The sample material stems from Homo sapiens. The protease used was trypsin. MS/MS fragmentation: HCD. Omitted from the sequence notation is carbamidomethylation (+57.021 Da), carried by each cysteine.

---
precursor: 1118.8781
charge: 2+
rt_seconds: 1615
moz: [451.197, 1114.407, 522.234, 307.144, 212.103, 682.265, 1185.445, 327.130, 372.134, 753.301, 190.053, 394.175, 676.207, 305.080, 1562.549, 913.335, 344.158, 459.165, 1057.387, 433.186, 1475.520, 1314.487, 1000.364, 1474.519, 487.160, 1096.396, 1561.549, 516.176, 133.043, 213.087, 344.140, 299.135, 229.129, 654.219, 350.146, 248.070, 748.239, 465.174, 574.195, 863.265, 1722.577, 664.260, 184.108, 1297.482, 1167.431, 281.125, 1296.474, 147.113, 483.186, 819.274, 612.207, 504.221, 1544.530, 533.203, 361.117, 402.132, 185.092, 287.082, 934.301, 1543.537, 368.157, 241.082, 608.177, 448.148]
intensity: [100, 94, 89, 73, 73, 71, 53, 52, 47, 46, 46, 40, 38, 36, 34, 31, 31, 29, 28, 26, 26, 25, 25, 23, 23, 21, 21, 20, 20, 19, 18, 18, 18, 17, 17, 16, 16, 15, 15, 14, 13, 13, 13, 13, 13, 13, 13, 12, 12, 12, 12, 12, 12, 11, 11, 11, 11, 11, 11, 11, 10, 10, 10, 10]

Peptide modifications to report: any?
Yes. Mods: acetylation on the N-terminus and oxidation on M1.

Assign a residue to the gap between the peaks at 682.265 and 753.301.
A difference of 71.036 is observed; it matches alanine (A), residue mass 71.037.

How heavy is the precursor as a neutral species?
The neutral mass is 2235.742 Da, from (m/z − 1.00728) × 2.

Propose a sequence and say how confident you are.
[Acetyl]-M[Oxidation]DPNCSCEAGGSCACAGSCK, probability 0.99

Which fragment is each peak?
y(1) +K (147.113), y(2) +C (307.144), y(3) +S (394.175), y(4) +G (451.197), y(5) +A (522.234), y(6) +C (682.265), y(7) +A (753.301), y(8) +C (913.335), y(9) +S (1000.364), y(10) +G (1057.387), y(11) +G (1114.407), y(12) +A (1185.445), y(13) +E (1314.487), y(14) +C (1474.519), y(15) +S (1561.549), b(1) +[Acetyl]-M[Oxidation] (190.053), b(2) +D (305.080), b(3) +P (402.132), b(4) +N (516.176), b(5) +C (676.207), y(4)-H2O (433.186), y(5)-H2O (504.221), y(6)-H2O (664.260), y(11)-H2O (1096.396), y(12)-H2O (1167.431), y(13)-H2O (1296.474), y(15)-H2O (1543.537), y(15)-NH3 (1544.530), b(2)-CH4SO (241.082), b(5)-CH4SO (612.207), int PN-CO (184.108), int DP-CO (185.092), int PN (212.103), int DP (213.087), int CS (248.070), int DPN (327.130), int CEA (361.117), int PNC (372.134), int SCEA (448.148), int PNCS (459.165), int DPNC (487.160), int PNCSCE (748.239), imm(C(cam)) (133.043), y(13)-H2O isotope (1297.482), y(14) isotope (1475.520), y(15) isotope (1562.549)

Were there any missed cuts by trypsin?
Count: 0.

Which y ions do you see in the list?
y1, y2, y3, y4, y5, y6, y7, y8, y9, y10, y11, y12, y13, y14 and y15.

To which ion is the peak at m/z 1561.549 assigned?
m/z 1561.549 corresponds to y(15), i.e. the last 15 residues (SCEAGGSCACAGSCK), charge 1+.